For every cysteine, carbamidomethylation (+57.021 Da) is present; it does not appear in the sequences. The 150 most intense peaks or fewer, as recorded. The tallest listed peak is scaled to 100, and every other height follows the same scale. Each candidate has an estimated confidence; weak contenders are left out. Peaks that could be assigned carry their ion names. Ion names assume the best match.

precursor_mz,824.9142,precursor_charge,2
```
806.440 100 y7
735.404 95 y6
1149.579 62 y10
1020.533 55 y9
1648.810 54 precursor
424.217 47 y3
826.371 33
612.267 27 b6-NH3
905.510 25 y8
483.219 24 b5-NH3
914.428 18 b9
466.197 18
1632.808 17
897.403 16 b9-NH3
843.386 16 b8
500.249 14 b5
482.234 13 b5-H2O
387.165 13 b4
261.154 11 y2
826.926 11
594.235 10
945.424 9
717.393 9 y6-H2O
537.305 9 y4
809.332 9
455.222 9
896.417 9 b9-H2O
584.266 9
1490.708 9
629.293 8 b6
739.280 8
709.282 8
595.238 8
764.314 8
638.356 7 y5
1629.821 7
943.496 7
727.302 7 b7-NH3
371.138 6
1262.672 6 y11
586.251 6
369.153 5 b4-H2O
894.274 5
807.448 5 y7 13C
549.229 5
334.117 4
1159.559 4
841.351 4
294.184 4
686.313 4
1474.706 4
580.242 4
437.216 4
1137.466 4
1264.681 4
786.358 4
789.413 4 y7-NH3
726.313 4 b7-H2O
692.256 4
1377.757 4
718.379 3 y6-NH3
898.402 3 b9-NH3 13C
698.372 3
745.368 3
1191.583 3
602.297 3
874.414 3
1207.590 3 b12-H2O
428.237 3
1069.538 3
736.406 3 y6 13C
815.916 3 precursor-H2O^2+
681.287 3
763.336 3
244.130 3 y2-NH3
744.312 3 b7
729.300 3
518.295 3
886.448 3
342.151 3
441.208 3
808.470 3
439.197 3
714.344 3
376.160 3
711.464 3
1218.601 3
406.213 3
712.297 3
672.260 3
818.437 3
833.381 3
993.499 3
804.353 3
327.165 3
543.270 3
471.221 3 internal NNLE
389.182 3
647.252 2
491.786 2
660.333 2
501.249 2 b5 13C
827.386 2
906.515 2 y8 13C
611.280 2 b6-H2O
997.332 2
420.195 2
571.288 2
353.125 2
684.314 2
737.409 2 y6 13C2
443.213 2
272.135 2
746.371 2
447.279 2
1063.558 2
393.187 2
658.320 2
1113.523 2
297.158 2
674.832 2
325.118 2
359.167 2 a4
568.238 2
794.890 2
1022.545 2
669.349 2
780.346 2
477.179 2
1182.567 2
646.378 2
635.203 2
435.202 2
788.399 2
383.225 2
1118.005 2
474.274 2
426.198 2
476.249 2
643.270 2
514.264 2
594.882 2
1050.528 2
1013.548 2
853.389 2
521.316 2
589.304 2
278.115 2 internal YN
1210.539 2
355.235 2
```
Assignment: GTNNLEDVAPTIYNK, 0.99
Elemental formula: C71H113N19O26
Calculated monoisotopic mass: 1647.8104 Da
Matched intensity: 62%
Bond coverage: 10 of 14
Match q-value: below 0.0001
Observed mass: 1647.814 Da
Order not fixed by the main ion series: G1-N4, N14-K15

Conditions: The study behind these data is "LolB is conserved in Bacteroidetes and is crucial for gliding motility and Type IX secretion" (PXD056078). Origin (species): Flavobacterium johnsoniae. The proteins underwent trypsin digestion. Acquired on timsTOF Pro.